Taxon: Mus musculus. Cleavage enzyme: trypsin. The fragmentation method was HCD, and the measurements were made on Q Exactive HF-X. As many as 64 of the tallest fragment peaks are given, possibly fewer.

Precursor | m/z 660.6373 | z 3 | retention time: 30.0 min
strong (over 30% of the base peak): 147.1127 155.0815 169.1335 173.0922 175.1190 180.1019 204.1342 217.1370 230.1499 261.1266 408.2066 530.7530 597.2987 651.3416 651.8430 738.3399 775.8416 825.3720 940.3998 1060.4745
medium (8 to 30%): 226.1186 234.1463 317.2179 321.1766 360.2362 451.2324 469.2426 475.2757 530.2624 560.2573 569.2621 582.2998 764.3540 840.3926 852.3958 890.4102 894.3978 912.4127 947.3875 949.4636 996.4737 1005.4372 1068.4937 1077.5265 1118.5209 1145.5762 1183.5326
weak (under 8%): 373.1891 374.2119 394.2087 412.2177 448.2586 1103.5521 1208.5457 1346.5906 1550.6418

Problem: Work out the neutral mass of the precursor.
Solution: A neutral mass of 1978.890 Da follows from (m/z − 1.00728) × 3.

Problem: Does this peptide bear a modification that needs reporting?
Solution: No, there is none to report.

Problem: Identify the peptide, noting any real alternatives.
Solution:
1) EATKGFYDKDSSGWSSSK, probability 99%

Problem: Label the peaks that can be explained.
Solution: {"147.1127": "y1 +K", "234.1463": "y2 +S", "321.1766": "y3 +S", "408.2066": "y4 +S", "738.3399": "y7 +SGW", "825.3720": "y8 +S", "940.3998": "y9 +D", "1068.4937": "y10 +K", "1183.5326": "y11 +D", "1346.5906": "y12 +Y", "775.8416": "y14^2 +GF", "560.2573": "y15^3 +K", "890.4102": "y16^2 +T", "912.4127": "b8", "412.2177": "b4-H2O", "469.2426": "b5-H2O", "894.3978": "b8-H2O", "569.2621": "b10-H2O^2", "173.0922": "a2"}